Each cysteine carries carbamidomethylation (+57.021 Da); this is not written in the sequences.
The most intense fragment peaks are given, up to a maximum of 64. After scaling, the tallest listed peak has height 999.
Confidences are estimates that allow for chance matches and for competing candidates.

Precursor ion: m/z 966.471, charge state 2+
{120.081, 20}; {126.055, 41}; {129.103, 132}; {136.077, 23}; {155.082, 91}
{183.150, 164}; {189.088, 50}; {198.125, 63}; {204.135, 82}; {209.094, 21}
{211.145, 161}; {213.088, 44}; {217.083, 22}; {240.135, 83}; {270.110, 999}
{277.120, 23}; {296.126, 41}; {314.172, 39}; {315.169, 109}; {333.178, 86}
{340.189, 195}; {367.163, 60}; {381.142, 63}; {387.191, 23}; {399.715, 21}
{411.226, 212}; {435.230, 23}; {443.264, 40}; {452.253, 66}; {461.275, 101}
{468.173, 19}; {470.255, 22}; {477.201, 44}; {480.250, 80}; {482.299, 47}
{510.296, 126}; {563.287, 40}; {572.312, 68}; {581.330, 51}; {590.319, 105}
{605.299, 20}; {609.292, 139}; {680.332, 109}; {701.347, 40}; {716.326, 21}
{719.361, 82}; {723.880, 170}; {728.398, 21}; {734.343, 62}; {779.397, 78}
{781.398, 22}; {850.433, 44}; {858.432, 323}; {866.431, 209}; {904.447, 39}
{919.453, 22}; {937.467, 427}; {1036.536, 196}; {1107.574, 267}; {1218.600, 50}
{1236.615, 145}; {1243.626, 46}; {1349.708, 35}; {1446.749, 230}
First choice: SEPGDPLEAVAFEEKEGK
Est. probability: 0.99
Mods: none
Elemental formula: C84H130N20O32
Matched intensity: 85%
Species: Homo sapiens
Observed mass: 1930.927 Da
Residues the ladder does not order: S1-E2, P3-G4, G17-K18
Peak annotations:
  120.08 imm(F)
  129.10 y1-H2O
  155.08 internal PG
  183.15 internal PL-CO
  189.09 a2
  204.14 y2
  211.15 internal PL
  213.09 internal DP
  217.08 b2
  270.11 internal PGD
  277.12 internal FE
  296.13 b3-H2O
  314.17 internal LEA
  315.17 y3-H2O
  333.18 y3
  340.19 internal PLE
  367.16 internal PGDP
  387.19 internal EEK
  411.23 internal PLEA
  443.26 y4-H2O
  461.28 y4
  468.17 b5-H2O
  477.20 internal AFEE
  480.25 internal PGDPL
  510.30 internal PLEAV
  572.31 y5-H2O
  581.33 internal PLEAVA
  590.32 y5
  609.29 internal PGDPLE
  701.35 y6-H2O
  719.36 y6
  723.88 y13++
  781.40 y14++
  858.43 y16++
  866.43 y7
  919.45 y8-H2O
  937.47 y8
  1036.54 y9
  1107.57 y10
  1218.60 y11-H2O
  1236.62 y11
  1349.71 y12
  1446.75 y13

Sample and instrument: Sample: Homo sapiens. Fragmentation: HCD.